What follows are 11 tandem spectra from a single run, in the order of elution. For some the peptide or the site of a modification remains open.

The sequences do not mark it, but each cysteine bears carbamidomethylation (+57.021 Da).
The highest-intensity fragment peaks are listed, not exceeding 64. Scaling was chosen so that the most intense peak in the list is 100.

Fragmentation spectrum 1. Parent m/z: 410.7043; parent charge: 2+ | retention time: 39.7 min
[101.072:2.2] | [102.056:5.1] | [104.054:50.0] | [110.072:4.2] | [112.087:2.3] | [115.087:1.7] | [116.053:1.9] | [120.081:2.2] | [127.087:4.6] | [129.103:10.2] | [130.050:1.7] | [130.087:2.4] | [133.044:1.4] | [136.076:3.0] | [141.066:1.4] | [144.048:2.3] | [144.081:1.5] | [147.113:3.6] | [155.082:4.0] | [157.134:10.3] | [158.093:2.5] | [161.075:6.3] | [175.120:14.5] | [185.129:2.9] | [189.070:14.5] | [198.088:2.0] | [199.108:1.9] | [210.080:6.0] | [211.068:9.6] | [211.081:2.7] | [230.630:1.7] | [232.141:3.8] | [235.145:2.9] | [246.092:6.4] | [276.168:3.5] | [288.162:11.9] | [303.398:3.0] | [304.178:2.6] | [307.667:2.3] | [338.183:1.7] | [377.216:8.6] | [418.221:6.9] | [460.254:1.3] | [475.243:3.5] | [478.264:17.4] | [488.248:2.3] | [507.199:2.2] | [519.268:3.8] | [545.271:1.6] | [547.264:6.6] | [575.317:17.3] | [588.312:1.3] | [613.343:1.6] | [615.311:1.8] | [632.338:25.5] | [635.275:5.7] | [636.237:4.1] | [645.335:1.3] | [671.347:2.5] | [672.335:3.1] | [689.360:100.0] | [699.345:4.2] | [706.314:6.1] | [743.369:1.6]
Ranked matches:
  MGGPTTTR - firm
Bond coverage: 7 of 7
Interpreted peaks: Imm-M 104.054 | Imm-R-NH3 112.087 | int. GP-CO 127.087 | int. GP 155.082 | y1-NH3 158.093 | a2 161.075 | y1 175.120 | b2 189.070 | int. PT 199.108 | y4-H2O 2+ 230.630 | b3 246.092 | y2 276.168 | y5 2+ 288.162 | y6-H2O 2+ 307.667 | y3 377.216 | y4-H2O 460.254 | y4 478.264 | y5 575.317 | y6-NH3 615.311 | y6 632.338 | y7-H2O 671.347 | y7-NH3 672.335 | y7 689.360

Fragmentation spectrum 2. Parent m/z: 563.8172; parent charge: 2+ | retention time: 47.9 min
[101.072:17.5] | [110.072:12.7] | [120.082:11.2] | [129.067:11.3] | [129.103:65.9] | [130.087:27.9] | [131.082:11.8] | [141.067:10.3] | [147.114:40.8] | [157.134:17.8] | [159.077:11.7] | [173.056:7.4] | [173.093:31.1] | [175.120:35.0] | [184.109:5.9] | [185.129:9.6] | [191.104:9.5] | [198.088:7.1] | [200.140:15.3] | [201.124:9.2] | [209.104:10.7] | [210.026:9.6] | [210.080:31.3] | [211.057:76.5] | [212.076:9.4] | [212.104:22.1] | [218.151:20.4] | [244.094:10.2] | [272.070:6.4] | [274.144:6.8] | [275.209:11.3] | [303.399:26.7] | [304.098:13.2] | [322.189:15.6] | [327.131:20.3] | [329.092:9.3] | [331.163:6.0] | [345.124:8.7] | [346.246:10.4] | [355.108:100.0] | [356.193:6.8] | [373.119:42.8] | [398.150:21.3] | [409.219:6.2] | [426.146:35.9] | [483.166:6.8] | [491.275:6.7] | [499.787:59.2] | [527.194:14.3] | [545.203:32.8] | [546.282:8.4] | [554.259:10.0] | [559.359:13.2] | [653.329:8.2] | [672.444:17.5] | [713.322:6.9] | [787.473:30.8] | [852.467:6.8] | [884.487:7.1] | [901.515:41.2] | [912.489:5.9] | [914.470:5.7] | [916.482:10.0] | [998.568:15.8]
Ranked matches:
  GAPNDINVAKK - firm
Bond coverage: 8 of 10
Interpreted peaks: a2 101.072 | b2 129.067 | y1-H2O 129.103 | y1-NH3 130.087 | y1 147.114 | y2 275.209 | int. PND 327.131 | y3 346.246 | y9-NH3 2+ 491.275 | y9 2+ 499.787 | int. PNDIN 554.259 | y5 559.359 | int. PNDINV 653.329 | y6 672.444 | y7 787.473 | y8-NH3 884.487 | y8 901.515 | y9 998.568

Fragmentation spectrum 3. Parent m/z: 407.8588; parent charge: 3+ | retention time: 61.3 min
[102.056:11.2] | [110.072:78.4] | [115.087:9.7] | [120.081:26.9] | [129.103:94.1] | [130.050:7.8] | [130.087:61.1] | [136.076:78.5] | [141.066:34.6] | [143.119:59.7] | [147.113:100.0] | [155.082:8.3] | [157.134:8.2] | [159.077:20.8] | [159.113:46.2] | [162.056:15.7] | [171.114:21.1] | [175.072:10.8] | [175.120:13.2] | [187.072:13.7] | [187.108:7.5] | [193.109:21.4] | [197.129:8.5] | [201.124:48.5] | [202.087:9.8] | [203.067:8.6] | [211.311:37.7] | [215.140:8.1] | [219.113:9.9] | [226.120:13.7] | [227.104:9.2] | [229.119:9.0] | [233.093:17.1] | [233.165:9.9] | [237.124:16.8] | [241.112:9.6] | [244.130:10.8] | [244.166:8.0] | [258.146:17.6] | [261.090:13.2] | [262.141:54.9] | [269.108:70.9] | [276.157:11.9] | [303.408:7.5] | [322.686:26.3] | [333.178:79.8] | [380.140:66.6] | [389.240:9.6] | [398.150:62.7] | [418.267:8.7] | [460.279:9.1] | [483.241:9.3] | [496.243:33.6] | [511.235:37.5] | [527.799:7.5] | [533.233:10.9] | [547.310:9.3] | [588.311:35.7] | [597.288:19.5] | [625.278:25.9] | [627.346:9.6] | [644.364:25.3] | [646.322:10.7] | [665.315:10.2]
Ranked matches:
  HMELNTYADK - firm
Bond coverage: 8 of 9
Interpreted peaks: Imm-E 102.056 | Imm-H 110.072 | y1-H2O 129.103 | y1-NH3 130.087 | Imm-Y 136.076 | y1 147.113 | int. AD-CO 159.077 | int. AD 187.072 | a2 241.112 | y2-H2O 244.130 | int. ME 261.090 | y2 262.141 | b2 269.108 | y3 333.178 | b3-H2O 380.140 | b3 398.150 | a4 483.241 | y4 496.243 | b4 511.235 | y5 597.288 | b5 625.278

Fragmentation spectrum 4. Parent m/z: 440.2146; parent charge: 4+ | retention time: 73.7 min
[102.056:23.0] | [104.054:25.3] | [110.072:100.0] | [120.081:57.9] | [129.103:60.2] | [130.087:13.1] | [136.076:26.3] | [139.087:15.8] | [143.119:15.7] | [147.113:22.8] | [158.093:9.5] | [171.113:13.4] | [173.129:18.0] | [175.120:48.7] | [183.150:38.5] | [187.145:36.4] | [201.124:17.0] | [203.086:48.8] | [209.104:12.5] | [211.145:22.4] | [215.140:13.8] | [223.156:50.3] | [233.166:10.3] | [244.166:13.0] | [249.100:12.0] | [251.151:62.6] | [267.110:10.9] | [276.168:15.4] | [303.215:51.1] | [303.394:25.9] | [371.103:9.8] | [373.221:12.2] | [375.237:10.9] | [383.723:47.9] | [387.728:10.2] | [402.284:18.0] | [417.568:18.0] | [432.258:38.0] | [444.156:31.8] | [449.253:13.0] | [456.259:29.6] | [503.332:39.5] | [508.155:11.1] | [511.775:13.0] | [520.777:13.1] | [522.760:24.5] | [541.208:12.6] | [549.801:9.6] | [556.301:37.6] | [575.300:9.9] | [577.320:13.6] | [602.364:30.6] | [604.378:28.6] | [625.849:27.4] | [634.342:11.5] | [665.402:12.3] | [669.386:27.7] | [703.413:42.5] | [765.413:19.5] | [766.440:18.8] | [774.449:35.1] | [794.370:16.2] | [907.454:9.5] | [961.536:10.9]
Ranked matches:
  MM(+15.99)NDPLEHATGIEKR - tentative
  M(+15.99)MNDPLEHATGIEKR - tentative
Interpreted peaks (first sequence): Imm-E 102.056 | Imm-M 104.054 | Imm-H 110.072 | y1-NH3 158.093 | y1 175.120 | y2 303.215 | y7 2+ 387.728 | y11 3+ 417.568 | y3 432.258 | b4-CH4SO 444.156 | y8 2+ 456.259 | b4 508.155 | y9-H2O 2+ 511.775 | y9 2+ 520.777 | b5-CH4SO 541.208 | y10 2+ 577.320 | y5 602.364 | y11 2+ 625.849 | y6 703.413 | y7 774.449
Further peaks fit a co-eluting peptide: HLPTLTHDELTTVRK/4 at m/z 441.00, with y1 147.113 | b2 251.151 | y3 402.284 | b4 449.253 | y4 503.332 | y5 604.378 | y8 961.536

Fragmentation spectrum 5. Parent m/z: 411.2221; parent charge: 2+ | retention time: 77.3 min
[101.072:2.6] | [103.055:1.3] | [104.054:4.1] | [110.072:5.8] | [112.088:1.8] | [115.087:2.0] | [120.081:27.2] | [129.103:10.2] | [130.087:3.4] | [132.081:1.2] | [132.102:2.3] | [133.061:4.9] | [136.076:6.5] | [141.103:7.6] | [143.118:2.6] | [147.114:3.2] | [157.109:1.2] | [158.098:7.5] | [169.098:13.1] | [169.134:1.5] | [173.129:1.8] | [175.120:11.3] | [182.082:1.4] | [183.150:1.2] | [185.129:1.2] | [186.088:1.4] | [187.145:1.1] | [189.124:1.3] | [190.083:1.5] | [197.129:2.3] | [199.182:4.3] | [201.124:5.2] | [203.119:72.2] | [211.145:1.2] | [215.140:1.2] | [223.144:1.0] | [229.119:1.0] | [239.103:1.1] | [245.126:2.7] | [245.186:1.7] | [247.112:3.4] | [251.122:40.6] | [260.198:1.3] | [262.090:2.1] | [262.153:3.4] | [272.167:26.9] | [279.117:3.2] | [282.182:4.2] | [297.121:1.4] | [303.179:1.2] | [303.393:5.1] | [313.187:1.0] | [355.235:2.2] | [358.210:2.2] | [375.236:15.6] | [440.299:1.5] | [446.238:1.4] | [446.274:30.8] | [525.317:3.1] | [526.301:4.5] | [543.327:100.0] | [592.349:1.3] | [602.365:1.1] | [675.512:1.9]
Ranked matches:
  FMPALSR - firm
Bond coverage: 5 of 6
Interpreted peaks: Imm-M 104.054 | Imm-R-NH3 112.088 | Imm-F 120.081 | int. PA-CO 141.103 | y1-H2O 157.109 | int. PA 169.098 | int. LS-CO 173.129 | y1 175.120 | int. AL 185.129 | int. LS 201.124 | y2-NH3 245.126 | a2 251.122 | y2 262.153 | y5 2+ 272.167 | b2 279.117 | int. PAL 282.182 | y3-NH3 358.210 | y3 375.236 | y4 446.274 | y5-H2O 525.317 | y5-NH3 526.301 | y5 543.327

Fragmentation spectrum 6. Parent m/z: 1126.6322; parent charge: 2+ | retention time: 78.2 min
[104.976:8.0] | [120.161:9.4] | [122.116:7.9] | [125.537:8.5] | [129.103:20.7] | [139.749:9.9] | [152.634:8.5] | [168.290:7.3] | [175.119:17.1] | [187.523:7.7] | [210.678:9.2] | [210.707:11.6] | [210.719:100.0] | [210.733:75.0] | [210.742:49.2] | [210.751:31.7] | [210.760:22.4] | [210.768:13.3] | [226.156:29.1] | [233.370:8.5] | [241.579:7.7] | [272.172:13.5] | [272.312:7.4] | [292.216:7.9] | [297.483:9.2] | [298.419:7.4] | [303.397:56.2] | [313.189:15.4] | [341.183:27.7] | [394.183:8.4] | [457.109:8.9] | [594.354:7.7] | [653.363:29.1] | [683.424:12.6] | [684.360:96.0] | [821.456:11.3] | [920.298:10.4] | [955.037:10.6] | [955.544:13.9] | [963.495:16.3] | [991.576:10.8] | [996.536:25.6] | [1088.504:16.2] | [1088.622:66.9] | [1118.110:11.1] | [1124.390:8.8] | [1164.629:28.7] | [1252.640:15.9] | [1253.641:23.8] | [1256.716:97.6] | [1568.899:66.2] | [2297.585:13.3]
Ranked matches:
  ITEPKDPSKPAPPPNPAQVLR - good
Bond coverage: 7 of 20
Interpreted peaks: y1 175.119 | int. PSK 313.189 | int. PKD 341.183 | int. PKDPSK 653.363 | y6 683.424 | b6 684.360 | y18 2+ 955.037 | y18 2+ iso1 955.544 | y9 991.576 | b9 996.536 | y10 1088.622 | prec-NH3 2+ 1118.110 | b11 1164.629 | y12 1256.716 | y15 1568.899

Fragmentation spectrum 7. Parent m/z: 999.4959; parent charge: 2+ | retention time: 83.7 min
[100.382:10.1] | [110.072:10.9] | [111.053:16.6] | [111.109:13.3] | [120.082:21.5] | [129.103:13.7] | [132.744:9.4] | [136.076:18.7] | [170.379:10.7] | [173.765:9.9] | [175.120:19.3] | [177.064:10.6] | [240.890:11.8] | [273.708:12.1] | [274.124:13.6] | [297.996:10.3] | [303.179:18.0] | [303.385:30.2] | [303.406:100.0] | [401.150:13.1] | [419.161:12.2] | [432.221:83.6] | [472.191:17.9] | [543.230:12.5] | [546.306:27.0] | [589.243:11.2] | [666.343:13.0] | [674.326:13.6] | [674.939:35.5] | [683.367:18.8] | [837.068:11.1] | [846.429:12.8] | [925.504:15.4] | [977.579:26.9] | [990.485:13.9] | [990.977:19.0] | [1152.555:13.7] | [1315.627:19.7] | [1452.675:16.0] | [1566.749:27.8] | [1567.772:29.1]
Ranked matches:
  FRLEHPGGEESLVDEAGR - good
Bond coverage: 6 of 17
Interpreted peaks: Imm-H 110.072 | Imm-F 120.082 | y1 175.120 | y3 303.179 | y4 432.221 | b4 546.306 | b5-NH3 666.343 | b5 683.367 | y8 846.429 | prec-H2O 2+ 990.485 | prec-NH3 2+ 990.977 | b10 1152.555 | y13 1315.627 | y14 1452.675 | b14 1566.749

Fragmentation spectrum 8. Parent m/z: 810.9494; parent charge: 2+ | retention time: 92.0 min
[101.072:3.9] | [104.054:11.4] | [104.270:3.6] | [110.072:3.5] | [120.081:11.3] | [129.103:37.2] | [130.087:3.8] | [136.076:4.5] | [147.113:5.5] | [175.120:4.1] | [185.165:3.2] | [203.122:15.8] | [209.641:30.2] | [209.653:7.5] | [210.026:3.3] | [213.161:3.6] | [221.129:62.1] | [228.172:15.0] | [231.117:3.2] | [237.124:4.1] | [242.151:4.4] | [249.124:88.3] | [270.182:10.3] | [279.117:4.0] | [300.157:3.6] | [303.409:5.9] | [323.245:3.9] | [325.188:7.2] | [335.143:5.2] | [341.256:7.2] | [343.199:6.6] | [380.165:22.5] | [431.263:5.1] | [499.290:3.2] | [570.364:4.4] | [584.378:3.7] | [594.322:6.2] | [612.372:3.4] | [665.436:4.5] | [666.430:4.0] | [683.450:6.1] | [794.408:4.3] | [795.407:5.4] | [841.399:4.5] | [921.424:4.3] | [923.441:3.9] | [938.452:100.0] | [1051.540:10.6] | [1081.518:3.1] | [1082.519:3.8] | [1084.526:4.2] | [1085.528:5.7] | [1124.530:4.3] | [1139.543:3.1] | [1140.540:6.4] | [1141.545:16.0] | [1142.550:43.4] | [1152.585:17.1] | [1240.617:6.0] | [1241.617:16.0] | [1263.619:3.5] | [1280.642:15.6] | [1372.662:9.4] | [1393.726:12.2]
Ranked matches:
  VKIQTIPGYANNFR - firm
Bond coverage: 7 of 13
Interpreted peaks: Imm-Q 101.072 | Imm-F 120.081 | Imm-Y 136.076 | y1 175.120 | b2 228.172 | b3-H2O 323.245 | int. IQT-H2O 325.188 | b3 341.256 | int. IQT 343.199 | b5 570.364 | b6-H2O 665.436 | b6 683.450 | y7 841.399 | y8-NH3 921.424 | y8 938.452 | y9 1051.540 | y10 1152.585 | y11-NH3 1263.619 | y11 1280.642 | y12 1393.726

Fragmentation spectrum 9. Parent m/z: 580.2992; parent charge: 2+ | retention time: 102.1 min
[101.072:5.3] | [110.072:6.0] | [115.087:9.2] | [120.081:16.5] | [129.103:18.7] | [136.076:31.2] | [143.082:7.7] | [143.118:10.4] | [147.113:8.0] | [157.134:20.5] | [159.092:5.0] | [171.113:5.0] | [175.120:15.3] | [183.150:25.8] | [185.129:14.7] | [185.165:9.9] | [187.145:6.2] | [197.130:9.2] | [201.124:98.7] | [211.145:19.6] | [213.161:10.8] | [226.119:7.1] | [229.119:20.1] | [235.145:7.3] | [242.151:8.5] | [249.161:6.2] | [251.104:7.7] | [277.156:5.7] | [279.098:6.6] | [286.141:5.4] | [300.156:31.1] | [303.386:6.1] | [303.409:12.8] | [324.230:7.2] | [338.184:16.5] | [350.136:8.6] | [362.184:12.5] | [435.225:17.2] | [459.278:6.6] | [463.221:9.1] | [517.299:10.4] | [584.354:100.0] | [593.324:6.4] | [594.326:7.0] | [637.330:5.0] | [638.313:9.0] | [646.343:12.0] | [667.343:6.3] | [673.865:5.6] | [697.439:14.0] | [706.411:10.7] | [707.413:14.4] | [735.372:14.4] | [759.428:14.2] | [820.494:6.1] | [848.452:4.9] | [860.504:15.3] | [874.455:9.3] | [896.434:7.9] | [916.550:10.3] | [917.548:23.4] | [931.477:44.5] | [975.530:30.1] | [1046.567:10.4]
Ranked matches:
  DLGDLEEQLK - firm
Bond coverage: 6 of 9
Interpreted peaks: Imm-Q 101.072 | y1-H2O 129.103 | y1 147.113 | a2 201.124 | b2 229.119 | b3 286.141 | y4 517.299 | y5 646.343 | y6 759.428 | y7 874.455 | y8 931.477
Further peaks fit a co-eluting peptide: LADYIPQLAR/2 at m/z 580.33, with y1 175.120 | b2 185.129 | b3 300.156 | b4 463.221 | y5 584.354 | y6 697.439 | y7 860.504 | y8 975.530 | y9 1046.567

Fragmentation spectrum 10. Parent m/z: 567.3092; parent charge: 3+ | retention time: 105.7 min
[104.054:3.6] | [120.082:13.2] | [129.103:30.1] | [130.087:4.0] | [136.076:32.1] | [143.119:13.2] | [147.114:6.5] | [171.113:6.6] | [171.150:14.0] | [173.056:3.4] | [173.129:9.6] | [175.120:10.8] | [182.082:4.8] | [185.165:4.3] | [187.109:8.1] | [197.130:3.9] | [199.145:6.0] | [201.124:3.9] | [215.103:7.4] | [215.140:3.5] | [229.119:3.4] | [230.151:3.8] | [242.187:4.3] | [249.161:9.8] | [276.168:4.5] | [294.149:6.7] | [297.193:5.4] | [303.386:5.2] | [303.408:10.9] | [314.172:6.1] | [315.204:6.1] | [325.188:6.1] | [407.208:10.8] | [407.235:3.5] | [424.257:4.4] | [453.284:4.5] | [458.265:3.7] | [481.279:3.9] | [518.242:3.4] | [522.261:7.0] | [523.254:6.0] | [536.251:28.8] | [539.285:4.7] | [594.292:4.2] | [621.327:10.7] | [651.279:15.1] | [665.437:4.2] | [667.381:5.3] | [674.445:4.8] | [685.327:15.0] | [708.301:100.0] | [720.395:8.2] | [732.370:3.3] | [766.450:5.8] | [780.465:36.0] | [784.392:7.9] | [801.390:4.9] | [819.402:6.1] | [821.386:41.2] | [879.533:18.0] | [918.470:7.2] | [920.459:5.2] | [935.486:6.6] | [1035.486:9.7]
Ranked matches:
  IKAGPVVDVLGDEMTR - firm
Bond coverage: 10 of 15
Interpreted peaks: Imm-M 104.054 | int. LG-CO 143.119 | int. LG 171.113 | int. VV-CO 171.150 | int. GD 173.056 | y1 175.120 | int. VD-CO 187.109 | int. PV 197.130 | int. VV 199.145 | int. VD 215.103 | b2 242.187 | y2 276.168 | int. VVD 314.172 | int. AGPV 325.188 | y3 407.208 | y9 2+ 518.242 | y4 536.251 | y5 651.279 | b7 665.437 | y6 708.301 | b8 780.465 | y7 821.386 | b9 879.533 | y8 920.459 | y9 1035.486

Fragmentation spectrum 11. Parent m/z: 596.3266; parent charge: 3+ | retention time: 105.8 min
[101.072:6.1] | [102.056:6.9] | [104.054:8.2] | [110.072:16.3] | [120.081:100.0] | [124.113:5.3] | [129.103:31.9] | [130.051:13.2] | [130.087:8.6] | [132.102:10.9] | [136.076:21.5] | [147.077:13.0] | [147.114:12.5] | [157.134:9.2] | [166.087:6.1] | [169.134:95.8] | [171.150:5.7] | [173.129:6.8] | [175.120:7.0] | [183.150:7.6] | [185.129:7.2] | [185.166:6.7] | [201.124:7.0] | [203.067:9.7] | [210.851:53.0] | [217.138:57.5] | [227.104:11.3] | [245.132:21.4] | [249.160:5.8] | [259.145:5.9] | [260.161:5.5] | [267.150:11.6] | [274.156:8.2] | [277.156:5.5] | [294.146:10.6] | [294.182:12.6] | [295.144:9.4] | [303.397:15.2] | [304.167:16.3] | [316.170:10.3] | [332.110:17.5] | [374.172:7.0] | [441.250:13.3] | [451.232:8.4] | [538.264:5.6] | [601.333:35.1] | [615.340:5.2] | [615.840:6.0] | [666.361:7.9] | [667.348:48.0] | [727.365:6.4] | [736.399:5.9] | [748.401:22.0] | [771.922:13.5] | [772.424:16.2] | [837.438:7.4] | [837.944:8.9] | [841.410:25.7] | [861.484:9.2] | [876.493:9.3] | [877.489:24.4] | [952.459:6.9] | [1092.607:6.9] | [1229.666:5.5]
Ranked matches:
  LMALEHSKPIPEFFK - firm
Bond coverage: 10 of 14
Interpreted peaks: Imm-E 102.056 | Imm-M 104.054 | Imm-H 110.072 | Imm-F 120.081 | y1-H2O 129.103 | y1-NH3 130.087 | y1 147.114 | a2 217.138 | b2 245.132 | y2-NH3 277.156 | y2 294.182 | b3 316.170 | int. PEF 374.172 | y3 441.250 | int. ALEH 451.232 | y10 2+ 615.340 | y10 2+ iso1 615.840 | y5 667.348 | y12 2+ 736.399 | y13 2+ 771.922 | y13 2+ iso1 772.424 | y14 2+ 837.438 | y14 2+ iso1 837.944 | y7 877.489 | y9 1092.607 | y10 1229.666

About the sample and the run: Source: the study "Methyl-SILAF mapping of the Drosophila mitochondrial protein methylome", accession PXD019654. The sample analysed here came from Drosophila melanogaster. Digestion protease: trypsin. The data were collected using HCD fragmentation.